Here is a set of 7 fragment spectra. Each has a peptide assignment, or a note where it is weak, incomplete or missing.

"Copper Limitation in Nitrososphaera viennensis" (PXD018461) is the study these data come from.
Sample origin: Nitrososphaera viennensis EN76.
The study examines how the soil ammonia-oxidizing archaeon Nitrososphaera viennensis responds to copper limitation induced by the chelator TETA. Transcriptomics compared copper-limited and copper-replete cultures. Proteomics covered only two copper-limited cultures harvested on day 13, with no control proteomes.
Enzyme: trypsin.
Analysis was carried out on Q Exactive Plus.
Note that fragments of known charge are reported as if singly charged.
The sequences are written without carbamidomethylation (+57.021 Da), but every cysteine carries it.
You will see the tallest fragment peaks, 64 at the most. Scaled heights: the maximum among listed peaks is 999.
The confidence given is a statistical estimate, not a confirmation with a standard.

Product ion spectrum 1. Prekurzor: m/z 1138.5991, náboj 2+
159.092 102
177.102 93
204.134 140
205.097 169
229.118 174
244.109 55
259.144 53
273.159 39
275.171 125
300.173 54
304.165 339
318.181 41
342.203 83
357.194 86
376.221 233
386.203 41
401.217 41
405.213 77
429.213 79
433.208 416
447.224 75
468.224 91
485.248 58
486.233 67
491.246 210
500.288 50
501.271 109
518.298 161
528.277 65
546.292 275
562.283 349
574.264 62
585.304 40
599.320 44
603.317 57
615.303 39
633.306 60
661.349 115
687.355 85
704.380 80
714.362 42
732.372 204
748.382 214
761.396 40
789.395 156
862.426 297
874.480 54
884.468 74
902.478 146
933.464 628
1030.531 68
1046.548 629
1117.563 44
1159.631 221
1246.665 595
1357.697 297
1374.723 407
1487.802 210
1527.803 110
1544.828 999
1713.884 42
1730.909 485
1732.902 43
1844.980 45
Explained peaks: 204.134 [y2+], 275.171 [y3+], 376.221 [y4+], 491.246 [y5+], 562.283 [y6+], 661.349 [y7+], 748.382 [y8+], 862.426 [y9+], 933.464 [y10+], 1046.548 [y11+], 1159.631 [y12+], 1246.665 [y13+], 1374.723 [y14+], 1487.802 [y15+], 1544.828 [y16+], 1730.909 [y17+], 205.097 [b2+], 304.165 [b3+], 433.208 [b4+], 546.292 [b5+], 732.372 [b6+], 789.395 [b7+], 902.478 [b8+], 1030.531 [b9+], 1117.563 [b10+], 1357.697 [y14-NH3+], 1527.803 [y16-NH3+], 1713.884 [y17-NH3+], 528.277 [b5-H2O+], 714.362 [b6-H2O+], 884.468 [b8-H2O+], 177.102 [a2+], 405.213 [a4+], 518.298 [a5+], 704.380 [a6+], 761.396 [a7+], 874.480 [a8+], 229.118 [VE internal], 244.109 [WG internal], 300.173 [LW internal], 342.203 [VEL internal], 357.194 [LWG internal], 386.203 [GLQS internal], 429.213 [ELW internal], 485.248 [WGLQ internal], 486.233 [ELWG internal], 159.092 [W immonium]
Best candidate: GFVELWGLQSIIANSVADTAGK
Match confidence: 99%
Error: -0.5 ppm; Backbone bonds with an ion: 19 of 21; Precursor neutral mass: 2275.184 Da

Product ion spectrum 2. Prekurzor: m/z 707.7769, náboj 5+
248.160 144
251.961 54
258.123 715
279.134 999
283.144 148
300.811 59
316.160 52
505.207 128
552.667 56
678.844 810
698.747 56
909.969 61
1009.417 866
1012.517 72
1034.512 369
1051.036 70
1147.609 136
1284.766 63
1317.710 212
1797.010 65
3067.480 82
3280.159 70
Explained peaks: 248.160 [y2+], 1034.512 [y8+], 1147.609 [y9+], 1317.710 [y11+], 909.969 [y16++], 316.160 [b3-H2O+]
Best candidate: VSFYNETAKGPIKPSPVMGTIGLIDDEKWITK
Match confidence: 60%
Precursor neutral mass: 3533.848 Da

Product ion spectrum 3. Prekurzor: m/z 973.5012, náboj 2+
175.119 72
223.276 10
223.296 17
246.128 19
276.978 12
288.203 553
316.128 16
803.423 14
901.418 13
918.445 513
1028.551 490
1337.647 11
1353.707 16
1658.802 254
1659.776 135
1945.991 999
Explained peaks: 175.119 [y1+], 288.203 [y2+], 1028.551 [y9+], 316.128 [b2+], 803.423 [b6+], 918.445 [b7+], 1658.802 [b14+], 901.418 [b7-NH3+], 1945.991 [p+]
Best candidate: WEFLARDPPGNIFDIR
Match confidence: 90%
Error: +1.7 ppm; Backbone bonds with an ion: 5 of 15; Precursor neutral mass: 1944.988 Da

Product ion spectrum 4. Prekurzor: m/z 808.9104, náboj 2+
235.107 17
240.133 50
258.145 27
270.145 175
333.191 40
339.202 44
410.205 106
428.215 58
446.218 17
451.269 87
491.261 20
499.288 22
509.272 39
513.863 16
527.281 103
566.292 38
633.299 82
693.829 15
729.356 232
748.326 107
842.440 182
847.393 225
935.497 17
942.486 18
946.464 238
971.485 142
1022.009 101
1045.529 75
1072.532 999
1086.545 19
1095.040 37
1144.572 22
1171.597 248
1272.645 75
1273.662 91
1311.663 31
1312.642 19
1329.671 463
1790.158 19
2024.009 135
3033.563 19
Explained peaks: 451.269 [y3+], 566.292 [y4+], 729.356 [y5+], 842.440 [y6+], 971.485 [y7+], 1072.532 [y8+], 1171.597 [y9+], 1272.645 [y10+], 1329.671 [y11+], 446.218 [b5+], 1311.663 [y11-H2O+], 1312.642 [y11-NH3+], 270.145 [b3-H2O+], 428.215 [b5-H2O+], 527.281 [b6-H2O+], 240.133 [TVG-H2O internal], 258.145 [TVG internal]
Best candidate: STVGTVTEIYDYLR
Match confidence: 99%
Error: -1.9 ppm; Backbone bonds with an ion: 9 of 13; Precursor neutral mass: 1615.806 Da

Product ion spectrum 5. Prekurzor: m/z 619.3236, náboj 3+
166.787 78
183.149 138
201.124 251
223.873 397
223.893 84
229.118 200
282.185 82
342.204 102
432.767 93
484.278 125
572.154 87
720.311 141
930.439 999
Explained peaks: 720.311 [y6+], 930.439 [y8+], 229.118 [b2+], 342.204 [b3+], 484.278 [b5+], 201.124 [a2+]
Best candidate: DLLAAIESIPLAANCER
Match confidence: 90%
Error: -1.1 ppm; Backbone bonds with an ion: 5 of 16; Precursor neutral mass: 1854.949 Da

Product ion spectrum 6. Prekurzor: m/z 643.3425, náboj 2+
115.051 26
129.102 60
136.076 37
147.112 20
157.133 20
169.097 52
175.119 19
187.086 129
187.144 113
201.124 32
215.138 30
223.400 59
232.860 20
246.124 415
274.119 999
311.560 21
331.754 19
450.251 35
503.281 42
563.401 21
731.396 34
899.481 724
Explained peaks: 147.112 [y1+], 503.281 [y5+], 731.396 [y7+], 899.481 [y9+], 450.251 [y9++], 274.119 [b2+], 129.102 [y1-H2O+], 201.124 [y2-NH3+], 246.124 [a2+], 169.097 [PA internal]
Best candidate: SWIPALDGVEAK
Match confidence: 90%
Error: -0.7 ppm; Backbone bonds with an ion: 5 of 11; Precursor neutral mass: 1284.670 Da

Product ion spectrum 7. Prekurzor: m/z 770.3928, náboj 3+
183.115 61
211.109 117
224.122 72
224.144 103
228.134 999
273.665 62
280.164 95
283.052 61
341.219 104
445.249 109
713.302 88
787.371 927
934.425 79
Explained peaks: 787.371 [y7+], 934.425 [y8+], 228.134 [b2+], 341.219 [b3+], 211.109 [b2-NH3+]
Best candidate: LNLPSIFVYGGTIM(+15.99)PGEWNGK
Match confidence: 60%
Precursor neutral mass: 2308.157 Da